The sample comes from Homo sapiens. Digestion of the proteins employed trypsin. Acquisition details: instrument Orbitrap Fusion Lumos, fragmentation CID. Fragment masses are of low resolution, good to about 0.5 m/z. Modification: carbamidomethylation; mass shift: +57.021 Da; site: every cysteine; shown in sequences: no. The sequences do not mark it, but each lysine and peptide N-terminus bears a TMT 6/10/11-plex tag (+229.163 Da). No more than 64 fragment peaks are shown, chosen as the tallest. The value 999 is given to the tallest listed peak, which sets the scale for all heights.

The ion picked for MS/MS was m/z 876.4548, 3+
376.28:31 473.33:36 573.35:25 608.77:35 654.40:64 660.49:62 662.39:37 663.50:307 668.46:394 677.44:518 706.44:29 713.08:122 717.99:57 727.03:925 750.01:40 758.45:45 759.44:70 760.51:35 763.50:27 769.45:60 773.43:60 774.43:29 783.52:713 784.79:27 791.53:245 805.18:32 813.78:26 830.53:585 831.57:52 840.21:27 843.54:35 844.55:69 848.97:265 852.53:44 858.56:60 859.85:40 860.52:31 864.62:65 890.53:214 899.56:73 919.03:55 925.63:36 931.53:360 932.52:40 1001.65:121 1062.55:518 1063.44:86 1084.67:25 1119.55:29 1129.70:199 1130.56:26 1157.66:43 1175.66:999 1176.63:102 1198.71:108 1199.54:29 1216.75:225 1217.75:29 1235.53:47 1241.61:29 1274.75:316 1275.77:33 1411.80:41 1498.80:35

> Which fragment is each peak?
m/z 830.53: y8
m/z 931.53: y9 +T
m/z 1062.55: y10 +M
m/z 1175.66: y11 +I
m/z 1274.75: y12 +V
m/z 1411.80: y13 +H
m/z 706.44: y13++
m/z 1498.80: y14 +S
m/z 750.01: y14++
m/z 919.03: y17++ +PIQ
m/z 1084.67: y20++ +LSM
m/z 573.35: b3 +TEL
m/z 660.49: b4 +S
m/z 791.53: b5 +M
m/z 1001.65: b7 +PI
m/z 1129.70: b8 +Q
m/z 1216.75: b9 +S
m/z 677.44: b10++ +H
m/z 727.03: b11++ +V
m/z 783.52: b12++ +I
m/z 848.97: b13++ +M
m/z 899.56: b14++ +T
m/z 1157.66: y11-H2O
m/z 773.43: b5-H2O
m/z 890.53: b14-H2O++
m/z 763.50: a5
m/z 860.52: a6
m/z 1198.71: b20++ or b9-H2O
m/z 774.43: b5-H2O isotope
m/z 831.57: y8 isotope
m/z 932.52: y9 isotope
m/z 1063.44: y10 isotope
m/z 1130.56: b8 isotope
m/z 1176.63: y11 isotope
m/z 1217.75: b9 isotope
m/z 1275.77: y12 isotope

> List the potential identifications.
TELSMPIQSHVIMTPQSQSAGR (prob. 99%)

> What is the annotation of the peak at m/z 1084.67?
Ion y20++ is the peak at m/z 1084.67: the last 20 residues (LSMPIQSHVIMTPQSQSAGR), charge 2+.